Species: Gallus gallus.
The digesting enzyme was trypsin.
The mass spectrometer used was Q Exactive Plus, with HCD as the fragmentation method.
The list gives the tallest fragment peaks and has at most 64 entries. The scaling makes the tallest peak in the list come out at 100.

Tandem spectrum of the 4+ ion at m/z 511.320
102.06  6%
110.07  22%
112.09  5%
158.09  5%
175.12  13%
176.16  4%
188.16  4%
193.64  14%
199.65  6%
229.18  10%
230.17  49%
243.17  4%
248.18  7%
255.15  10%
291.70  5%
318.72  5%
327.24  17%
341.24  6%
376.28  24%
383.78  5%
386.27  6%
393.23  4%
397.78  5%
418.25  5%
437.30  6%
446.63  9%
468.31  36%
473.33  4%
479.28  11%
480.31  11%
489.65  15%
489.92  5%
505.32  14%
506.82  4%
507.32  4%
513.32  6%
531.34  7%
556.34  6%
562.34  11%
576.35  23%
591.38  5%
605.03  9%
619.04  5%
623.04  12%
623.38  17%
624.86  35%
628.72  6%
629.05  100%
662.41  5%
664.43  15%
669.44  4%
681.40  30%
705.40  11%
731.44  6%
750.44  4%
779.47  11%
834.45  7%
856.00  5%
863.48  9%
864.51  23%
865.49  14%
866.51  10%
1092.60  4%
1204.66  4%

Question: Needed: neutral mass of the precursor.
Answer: Neutral mass = 4 × (m/z − 1.00728) = 2041.251 Da.

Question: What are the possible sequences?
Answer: (tmt)-RVPVLGK(tmt)EEAEK(tmt), 99%

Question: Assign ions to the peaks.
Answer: cleaved tag at 230.17; b2-NH3 at 468.31; y7++ at 624.86; y8++ at 681.40; y1 at 376.28; y3 at 576.35; b9+++ at 489.65; b4-NH3 at 664.43; y2 at 505.32; b1++ at 193.64; y10++ at 779.47; y4 at 705.40; b8+++ at 446.63; y5 at 834.45; imm(E) at 102.06; b1 at 386.27; b11+++ at 556.34; b4++ at 341.24; b10+++ at 513.32; b3++ at 291.70; imm(R-NH3) at 112.09; b5++ at 397.78; b8++ at 669.44; precursor-H2O++++ at 506.82; b2++ at 243.17

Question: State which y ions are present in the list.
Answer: y1, y2, y3, y4, y5, y7, y8 and y10.